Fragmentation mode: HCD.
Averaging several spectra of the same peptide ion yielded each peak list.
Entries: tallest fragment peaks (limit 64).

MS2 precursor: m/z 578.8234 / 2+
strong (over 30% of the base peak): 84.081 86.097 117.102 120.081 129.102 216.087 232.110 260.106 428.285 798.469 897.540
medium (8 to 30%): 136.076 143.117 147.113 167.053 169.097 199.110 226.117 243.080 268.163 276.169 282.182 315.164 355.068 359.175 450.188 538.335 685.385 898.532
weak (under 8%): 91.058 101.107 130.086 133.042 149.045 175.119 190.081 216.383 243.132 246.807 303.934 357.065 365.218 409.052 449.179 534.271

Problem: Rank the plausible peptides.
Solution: VC[Carbamidomethyl]VLEQPAIK
ID confidence: 99%

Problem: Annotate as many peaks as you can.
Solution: 147.113: y1+, 428.285: y4+, 685.385: y6+, 798.469: y7+, 897.540: y8+, 260.106: b2+, 359.175: b3+, 129.102: y1-H2O+, 130.086: y1-NH3+, 232.110: a2+, 282.182: internal PAI, 84.081: immonium K-NH3, 86.097: immonium L/I, 101.107: immonium K, 133.042: immonium C(cam), 898.532: y8+ isotope

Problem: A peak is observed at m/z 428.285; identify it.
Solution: The peak at m/z 428.285 is assigned to y4+, which represents the last 4 residues (PAIK), charge 1+.

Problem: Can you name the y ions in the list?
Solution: y1, y4, y6, y7 and y8.

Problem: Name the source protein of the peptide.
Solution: Ferredoxin-type protein NapG (napG, P0AAL3), residues 195 to 204.